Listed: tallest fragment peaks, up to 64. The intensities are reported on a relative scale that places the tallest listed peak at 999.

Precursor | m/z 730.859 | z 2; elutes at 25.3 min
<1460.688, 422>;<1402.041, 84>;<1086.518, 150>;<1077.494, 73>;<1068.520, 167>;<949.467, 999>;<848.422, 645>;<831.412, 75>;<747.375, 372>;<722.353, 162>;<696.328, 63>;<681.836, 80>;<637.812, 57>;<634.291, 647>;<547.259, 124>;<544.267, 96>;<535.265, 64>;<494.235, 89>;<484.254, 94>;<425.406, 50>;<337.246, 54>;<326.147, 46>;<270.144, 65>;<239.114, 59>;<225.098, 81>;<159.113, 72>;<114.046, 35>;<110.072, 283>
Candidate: VSTSHTTISGGGSRGG
Probability correct: 0.90
Molecular formula: C57H97N21O24
Monoisotopic mass: 1459.7015 Da
Explained intensity: 72%
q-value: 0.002
From protein: Keratin, type II cytoskeletal 1 (KRT1, P04264)
Interpreted peaks: 949.467 = y11 | 634.291 = y8 | 848.422 = y10 | 747.375 = y9 | 110.072 = immonium H | 1068.520 = y12-H2O | 547.259 = y7 | 494.235 = b5-H2O | 225.098 = int(SH) | 159.113 = a2 | 270.144 = b3-H2O | 696.328 = b7-H2O | 239.114 = int(HT) | 637.812 = y14²⁺ | 326.147 = int(TSH)

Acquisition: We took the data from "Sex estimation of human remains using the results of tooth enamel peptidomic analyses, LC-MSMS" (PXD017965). The origin of the sample is Homo sapiens. Sample conditions: material: tooth enamel (archaeological remains). The experiment did not involve protease digestion of the sample. Measured on Q Exactive.